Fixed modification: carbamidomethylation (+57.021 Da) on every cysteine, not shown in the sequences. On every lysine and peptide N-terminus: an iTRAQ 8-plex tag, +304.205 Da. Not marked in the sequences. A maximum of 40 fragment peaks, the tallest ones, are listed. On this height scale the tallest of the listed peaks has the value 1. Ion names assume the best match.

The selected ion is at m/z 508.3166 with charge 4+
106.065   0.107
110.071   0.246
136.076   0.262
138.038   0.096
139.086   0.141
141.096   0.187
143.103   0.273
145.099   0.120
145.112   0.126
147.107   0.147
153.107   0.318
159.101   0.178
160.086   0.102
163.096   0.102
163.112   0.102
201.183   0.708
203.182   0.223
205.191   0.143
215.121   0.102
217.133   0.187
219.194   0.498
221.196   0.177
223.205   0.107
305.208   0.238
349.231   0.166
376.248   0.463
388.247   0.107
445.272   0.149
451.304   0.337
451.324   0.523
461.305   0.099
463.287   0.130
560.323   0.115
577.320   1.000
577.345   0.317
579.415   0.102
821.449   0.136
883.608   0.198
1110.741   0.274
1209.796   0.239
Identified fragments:
mz,ion
451.324,y1
883.608,y2
1110.741,y4
1209.796,y5
376.248,b1
463.287,b2
577.320,b3
821.449,b5
445.272,b2-18
Possible peptides: {"ASNPFVNLKK": 0.99}
Formula: C72[13C]21H156N23[15N]3O23
Calculated mass: 2029.2452 Da
Share of listed intensity explained: 34%
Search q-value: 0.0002
Taxon: Arachis hypogaea
Measured neutral mass: 2029.237 Da

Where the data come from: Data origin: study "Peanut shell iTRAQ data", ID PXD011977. Organism of origin: Arachis hypogaea. Sample conditions: run type: fraction series; material: shell; extract: high-pH reversed-phase peptide fraction; itraq channels: mixed treatment conditions. The proteins underwent trypsin digestion. Tandem mass spectra were obtained on TripleTOF 5600.